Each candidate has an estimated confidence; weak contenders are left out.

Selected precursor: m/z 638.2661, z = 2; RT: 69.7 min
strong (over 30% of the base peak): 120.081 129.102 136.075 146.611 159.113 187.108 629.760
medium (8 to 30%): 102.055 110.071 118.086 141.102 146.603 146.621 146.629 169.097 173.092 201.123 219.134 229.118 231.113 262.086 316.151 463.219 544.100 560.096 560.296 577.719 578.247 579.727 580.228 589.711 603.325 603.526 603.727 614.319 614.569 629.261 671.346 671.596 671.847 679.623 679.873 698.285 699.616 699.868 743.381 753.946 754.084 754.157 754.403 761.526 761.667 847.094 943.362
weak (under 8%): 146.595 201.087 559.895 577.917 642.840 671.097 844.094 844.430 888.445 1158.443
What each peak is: {"y1": 118.086, "y2": 219.134, "y6": 698.285, "b2": 187.108, "b3": 316.151, "b4": 463.219, "b5": 578.247, "b8": 943.362, "b10": 1158.443, "y2-H2O": 201.123, "b2-H2O": 169.097, "a2": 159.113, "p-H2O²⁺": 629.261, "immonium E": 102.055, "immonium F": 120.081, "p-H2O²⁺ isotope": 629.760}
Peptide matches:
1) SVEFDSM[Oxidation]MNTV | toss-up
2) SVEFDSMM[Oxidation]NTV | toss-up
The doubt is over which residue is modified.

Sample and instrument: Source organism: Homo sapiens. Experimental condition: run type: fraction series; strain: SK-N-MC expressing HLA-A*02:01; material: cells; health: Ewing sarcoma; treatment: interferon gamma; dose: 100 IU/mL; time: 24 h; extract: HLA class I peptides (bb7.2 immunoprecipitation); fraction: 3. The experiment did not involve protease digestion of the sample. Acquired on Orbitrap Fusion with HCD.